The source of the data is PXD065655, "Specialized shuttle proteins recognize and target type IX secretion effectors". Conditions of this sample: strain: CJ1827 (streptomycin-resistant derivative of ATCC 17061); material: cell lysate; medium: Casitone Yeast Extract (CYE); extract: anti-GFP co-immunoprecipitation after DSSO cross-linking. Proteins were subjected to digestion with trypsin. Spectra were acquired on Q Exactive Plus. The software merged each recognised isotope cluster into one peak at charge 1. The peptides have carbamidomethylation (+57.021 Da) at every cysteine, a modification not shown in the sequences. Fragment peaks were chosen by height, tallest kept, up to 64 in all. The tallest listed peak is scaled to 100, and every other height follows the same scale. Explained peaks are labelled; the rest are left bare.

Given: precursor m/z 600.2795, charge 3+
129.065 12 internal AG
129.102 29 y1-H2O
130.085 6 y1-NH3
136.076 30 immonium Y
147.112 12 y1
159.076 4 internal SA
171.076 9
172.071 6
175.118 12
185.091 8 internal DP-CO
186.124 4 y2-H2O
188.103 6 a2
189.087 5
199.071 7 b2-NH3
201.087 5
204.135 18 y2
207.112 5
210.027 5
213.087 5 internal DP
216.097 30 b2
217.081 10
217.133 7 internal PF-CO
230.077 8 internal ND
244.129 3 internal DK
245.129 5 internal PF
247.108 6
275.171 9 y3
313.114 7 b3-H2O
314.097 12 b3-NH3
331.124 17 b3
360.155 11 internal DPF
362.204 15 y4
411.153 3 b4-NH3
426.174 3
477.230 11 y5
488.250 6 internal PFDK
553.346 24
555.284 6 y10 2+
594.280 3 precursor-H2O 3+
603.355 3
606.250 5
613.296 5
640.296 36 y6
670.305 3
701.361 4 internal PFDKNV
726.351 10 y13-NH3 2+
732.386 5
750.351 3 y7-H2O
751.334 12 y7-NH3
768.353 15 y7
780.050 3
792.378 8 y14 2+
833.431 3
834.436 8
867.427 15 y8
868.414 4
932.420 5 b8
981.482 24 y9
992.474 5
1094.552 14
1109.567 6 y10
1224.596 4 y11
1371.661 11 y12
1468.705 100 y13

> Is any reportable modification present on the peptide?
Nope.

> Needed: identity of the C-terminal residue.
K, that is, lysine.

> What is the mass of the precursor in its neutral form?
Neutral mass = 3 × (m/z − 1.00728) = 1797.817 Da.

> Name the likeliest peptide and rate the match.
* TNDPFDKNVQYDSAGK - 0.99

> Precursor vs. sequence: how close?
The m/z should be 600.2796 in theory, so the error is -0.2 ppm.

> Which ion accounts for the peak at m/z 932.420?
mz=932.420; ion=b8; description=the first 8 residues (TNDPFDKN), charge 1+

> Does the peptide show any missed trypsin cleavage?
Yes, 1; the enzyme did not cut after K7.